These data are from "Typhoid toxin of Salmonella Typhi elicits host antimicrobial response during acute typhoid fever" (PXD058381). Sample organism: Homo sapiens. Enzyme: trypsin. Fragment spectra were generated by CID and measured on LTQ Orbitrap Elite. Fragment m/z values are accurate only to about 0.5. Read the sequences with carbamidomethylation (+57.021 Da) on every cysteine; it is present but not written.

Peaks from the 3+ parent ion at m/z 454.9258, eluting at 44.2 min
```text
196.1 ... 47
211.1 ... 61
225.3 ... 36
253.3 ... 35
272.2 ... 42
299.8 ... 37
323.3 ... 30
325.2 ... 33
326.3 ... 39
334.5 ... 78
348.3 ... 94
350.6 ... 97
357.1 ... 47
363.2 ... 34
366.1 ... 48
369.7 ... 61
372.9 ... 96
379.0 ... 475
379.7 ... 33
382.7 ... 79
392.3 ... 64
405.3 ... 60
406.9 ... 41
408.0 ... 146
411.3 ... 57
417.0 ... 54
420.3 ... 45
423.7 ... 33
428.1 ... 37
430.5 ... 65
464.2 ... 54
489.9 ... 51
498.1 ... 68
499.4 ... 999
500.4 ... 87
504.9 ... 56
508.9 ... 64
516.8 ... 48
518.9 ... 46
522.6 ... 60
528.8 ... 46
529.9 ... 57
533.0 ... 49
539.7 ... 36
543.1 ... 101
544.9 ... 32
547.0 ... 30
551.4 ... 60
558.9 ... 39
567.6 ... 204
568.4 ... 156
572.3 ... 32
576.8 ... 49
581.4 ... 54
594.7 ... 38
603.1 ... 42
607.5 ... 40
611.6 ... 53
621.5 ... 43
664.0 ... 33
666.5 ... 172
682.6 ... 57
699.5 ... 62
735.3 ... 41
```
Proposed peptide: (+27.99)-LSHNAIASLRPR
Match confidence: 0.80
Peak annotations: y2 272.2 | b3-H2O 348.3 | y6++ 350.6 | b3 366.1 | y10+++ 379.0 | y11+++ 408.0 | y9++ 499.4 | b5 551.4 | y10++ 567.6 | y6 699.5